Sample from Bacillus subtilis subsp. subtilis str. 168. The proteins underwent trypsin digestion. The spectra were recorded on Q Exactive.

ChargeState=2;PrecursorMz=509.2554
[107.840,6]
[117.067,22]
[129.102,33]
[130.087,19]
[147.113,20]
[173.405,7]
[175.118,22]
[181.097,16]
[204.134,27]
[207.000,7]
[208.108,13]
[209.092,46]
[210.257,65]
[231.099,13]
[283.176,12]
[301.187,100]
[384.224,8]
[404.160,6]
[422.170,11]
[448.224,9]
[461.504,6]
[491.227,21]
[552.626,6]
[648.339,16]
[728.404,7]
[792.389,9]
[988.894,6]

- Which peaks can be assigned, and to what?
    147.113 y1
  204.134 y2
  301.187 y3
  448.224 y4
  648.339 y6
  792.389 y8
  129.102 y1-H2O
  130.087 y1-NH3
  283.176 y3-H2O
  384.224 y4-CH4SO
  208.108 b2-H2O
  209.092 b2-NH3

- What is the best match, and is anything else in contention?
  QPGSSIM[+15.9949]PGK
How sure: very high

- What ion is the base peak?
  That's y3 at m/z 301.187, in other words the last 3 residues (PGK), charge 1+.

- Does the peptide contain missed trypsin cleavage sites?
  The peptide contains none.

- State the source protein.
  Aspartate ammonia-lyase (ansB, P26899), residues 318 to 327.